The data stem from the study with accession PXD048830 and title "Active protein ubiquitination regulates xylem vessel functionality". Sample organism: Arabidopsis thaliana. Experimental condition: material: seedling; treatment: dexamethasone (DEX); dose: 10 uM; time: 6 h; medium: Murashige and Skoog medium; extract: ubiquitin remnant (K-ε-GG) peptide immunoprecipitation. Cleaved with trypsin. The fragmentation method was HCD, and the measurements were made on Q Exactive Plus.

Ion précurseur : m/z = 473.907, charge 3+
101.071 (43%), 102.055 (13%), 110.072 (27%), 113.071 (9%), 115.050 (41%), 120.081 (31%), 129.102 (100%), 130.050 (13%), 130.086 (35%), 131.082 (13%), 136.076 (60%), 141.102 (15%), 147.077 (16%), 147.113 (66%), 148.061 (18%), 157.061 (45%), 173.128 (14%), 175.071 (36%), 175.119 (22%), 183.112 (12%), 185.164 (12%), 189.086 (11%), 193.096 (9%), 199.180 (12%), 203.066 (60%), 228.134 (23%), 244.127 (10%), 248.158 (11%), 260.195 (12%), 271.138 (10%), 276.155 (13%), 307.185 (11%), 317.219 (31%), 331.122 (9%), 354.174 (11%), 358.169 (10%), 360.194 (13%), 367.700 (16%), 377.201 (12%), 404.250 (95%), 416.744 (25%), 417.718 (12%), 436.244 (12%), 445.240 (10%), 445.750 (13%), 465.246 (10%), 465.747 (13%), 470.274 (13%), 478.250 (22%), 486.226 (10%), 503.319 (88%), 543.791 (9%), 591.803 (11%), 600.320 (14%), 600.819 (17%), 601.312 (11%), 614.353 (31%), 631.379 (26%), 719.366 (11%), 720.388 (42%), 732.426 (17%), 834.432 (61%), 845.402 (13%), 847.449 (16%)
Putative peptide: SDQK(gg)DTQVSGLK (99%)
Chemical formula: C57H98N18O24 | Monoisotopic mass: 1418.7001 Da | Share of listed intensity explained: 47% | Bond coverage: 10 of 11 | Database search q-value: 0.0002 | Precursor neutral mass: 1418.699 Da | Order not shown by the fragments: S1-D2
Identified fragments:
- 147.113: y1
- 260.195: y2
- 317.219: y3
- 404.250: y4
- 503.319: y5
- 631.379: y6
- 732.426: y7
- 847.449: y8
- 203.066: b2
- 331.122: b3
- 129.102: y1-H2O
- 130.086: y1-NH3
- 614.353: y6-NH3
- 307.185: y6-H2O++
- 600.320: y10-H2O++
- 600.819: y10-NH3++
- 175.071: a2
- 244.127: int VSG
- 101.071: Imm-Q